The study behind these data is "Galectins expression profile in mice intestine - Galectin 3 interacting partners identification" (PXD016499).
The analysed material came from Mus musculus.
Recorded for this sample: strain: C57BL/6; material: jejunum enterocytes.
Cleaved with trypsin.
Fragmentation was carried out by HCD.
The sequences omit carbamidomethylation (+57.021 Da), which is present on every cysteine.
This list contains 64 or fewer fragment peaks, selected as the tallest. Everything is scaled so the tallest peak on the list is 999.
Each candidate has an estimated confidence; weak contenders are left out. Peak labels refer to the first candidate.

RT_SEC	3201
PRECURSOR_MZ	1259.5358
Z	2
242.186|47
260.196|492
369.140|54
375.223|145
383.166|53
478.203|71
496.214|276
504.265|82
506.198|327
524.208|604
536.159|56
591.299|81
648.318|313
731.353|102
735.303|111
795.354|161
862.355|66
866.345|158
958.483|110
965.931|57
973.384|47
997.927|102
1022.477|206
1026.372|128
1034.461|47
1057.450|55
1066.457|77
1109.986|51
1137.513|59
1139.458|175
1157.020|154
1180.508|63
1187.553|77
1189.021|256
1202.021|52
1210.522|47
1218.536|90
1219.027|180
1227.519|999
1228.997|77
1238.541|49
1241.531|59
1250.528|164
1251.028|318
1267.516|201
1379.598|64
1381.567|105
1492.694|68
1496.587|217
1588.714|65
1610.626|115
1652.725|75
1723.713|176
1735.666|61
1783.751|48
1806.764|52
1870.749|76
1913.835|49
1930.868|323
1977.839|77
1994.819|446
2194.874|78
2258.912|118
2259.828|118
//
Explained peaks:
| m/z | ion |
|---|---|
| 260.20 | y2 |
| 375.22 | y3 |
| 504.27 | y4 |
| 591.30 | y5 |
| 648.32 | y6 |
| 795.35 | y7 |
| 1022.48 | y9 |
| 1137.51 | y10 |
| 1379.60 | y12 |
| 1492.69 | y13 |
| 1652.73 | y14 |
| 1783.75 | y15 |
| 997.93 | y17^2 |
| 1066.46 | y18^2 |
| 1109.99 | y19^2 |
| 1189.02 | y21^2 |
| 524.21 | b5 |
| 735.30 | b7 |
| 866.35 | b8 |
| 1026.37 | b9 |
| 1139.46 | b10 |
| 1267.52 | b11 |
| 1381.57 | b12 |
| 1496.59 | b13 |
| 1610.63 | b14 |
| 1723.71 | b15 |
| 862.36 | b15^2 |
| 1870.75 | b16 |
| 242.19 | y2-18 |
| 731.35 | y7-64 |
| 958.48 | y9-64 |
| 1187.55 | y11-64 |
| 1588.71 | y14-64 |
| 1930.87 | y17-64 |
| 1977.84 | y17-17 |
| 965.93 | y17-64^2 |
| 1034.46 | y18-64^2 |
| 1057.45 | y18-18^2 |
| 1157.02 | y21-64^2 |
| 1180.51 | y21-17^2 |
| 369.14 | b4-18 |
| 506.20 | b5-18 |
| 2194.87 | b20-64 |
| 496.21 | a5 |
| 1250.53 | precursor-18^2 |
| 1251.03 | precursor-17^2 |
| 383.17 | GTSH internal |
Likeliest peptide: [Delta:H(2)C(2)]-DGTSHPNMCLQNDNLM[Oxidation]GSEDLK
Confidence: 35%
Next best: none
Neutral mass: 2517.057 Da